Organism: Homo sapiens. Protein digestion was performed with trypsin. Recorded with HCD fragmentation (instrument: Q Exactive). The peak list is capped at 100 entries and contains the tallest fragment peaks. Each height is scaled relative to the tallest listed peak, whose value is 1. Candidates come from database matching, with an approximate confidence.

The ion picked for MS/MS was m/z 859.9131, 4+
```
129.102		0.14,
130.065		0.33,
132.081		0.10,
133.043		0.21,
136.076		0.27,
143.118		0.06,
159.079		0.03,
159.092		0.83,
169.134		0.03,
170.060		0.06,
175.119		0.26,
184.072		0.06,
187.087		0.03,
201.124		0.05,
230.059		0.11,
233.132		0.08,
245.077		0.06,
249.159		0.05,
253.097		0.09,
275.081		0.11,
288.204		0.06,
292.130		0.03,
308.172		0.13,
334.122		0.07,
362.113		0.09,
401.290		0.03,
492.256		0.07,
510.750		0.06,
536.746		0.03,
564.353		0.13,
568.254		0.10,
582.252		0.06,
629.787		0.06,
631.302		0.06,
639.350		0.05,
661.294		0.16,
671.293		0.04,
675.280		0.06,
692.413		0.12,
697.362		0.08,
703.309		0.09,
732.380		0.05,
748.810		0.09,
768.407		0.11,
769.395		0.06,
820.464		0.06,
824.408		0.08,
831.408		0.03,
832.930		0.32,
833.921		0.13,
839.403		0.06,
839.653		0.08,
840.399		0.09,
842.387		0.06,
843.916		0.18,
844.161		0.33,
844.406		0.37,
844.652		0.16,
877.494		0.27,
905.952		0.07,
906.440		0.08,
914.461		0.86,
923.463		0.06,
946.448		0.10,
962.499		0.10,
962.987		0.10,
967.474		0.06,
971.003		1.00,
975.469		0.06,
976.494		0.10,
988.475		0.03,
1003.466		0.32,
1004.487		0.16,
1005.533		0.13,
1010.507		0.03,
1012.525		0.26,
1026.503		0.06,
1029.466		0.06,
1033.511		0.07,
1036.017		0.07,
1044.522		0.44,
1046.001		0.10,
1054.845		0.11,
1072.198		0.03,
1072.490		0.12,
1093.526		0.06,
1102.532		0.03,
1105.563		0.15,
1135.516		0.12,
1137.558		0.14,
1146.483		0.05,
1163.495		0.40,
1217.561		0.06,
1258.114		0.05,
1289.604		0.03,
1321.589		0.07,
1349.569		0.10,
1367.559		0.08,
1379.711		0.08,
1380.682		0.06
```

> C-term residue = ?
R, arginine.

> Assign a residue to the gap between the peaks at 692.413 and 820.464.
The spacing of 128.051 matches glutamine (Q), whose residue mass is 128.059.

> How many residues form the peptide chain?
Residue count: 27.

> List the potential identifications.
C(cam)NSIRVESGC(cam)WM(ox)LYERPNYQGQQYLLR (almost certain, 99%)

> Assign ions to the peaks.
m/z 133.043: a1+
m/z 136.076: immonium Y
m/z 159.092: immonium W
m/z 175.119: y1+
m/z 201.124: internal SI
m/z 275.081: b2+
m/z 288.204: y2+
m/z 292.130: internal YQ
m/z 334.122: a3+
m/z 362.113: b3+
m/z 401.290: y3+
m/z 564.353: y4+
m/z 582.252: b10++
m/z 631.302: b5+
m/z 692.413: y5+
m/z 748.810: b12++
m/z 768.407: y12++
m/z 820.464: y6+
m/z 824.408: y13-NH3++
m/z 832.930: y13++
m/z 842.387: b7-NH3+
m/z 877.494: y7+
m/z 905.952: y14-NH3++
m/z 914.461: y14++
m/z 946.448: b8+
m/z 962.499: y15-NH3++
m/z 971.003: y15++
m/z 975.469: a9+
m/z 1003.466: b9+
m/z 1012.525: y16-CH4SO++
m/z 1029.466: b16++
m/z 1036.017: y16-NH3++
m/z 1044.522: y16++
m/z 1054.845: y25+++
m/z 1105.563: y17-CH4SO++
m/z 1137.558: y17++
m/z 1146.483: b10-NH3+
m/z 1163.495: b10+
m/z 1217.561: y18++
m/z 1289.604: y20++
m/z 1349.569: b11+
m/z 1379.711: y11+

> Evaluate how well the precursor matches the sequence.
Theoretical m/z 859.9050; mass error +9.4 ppm.

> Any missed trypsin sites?
missed=1; after R5.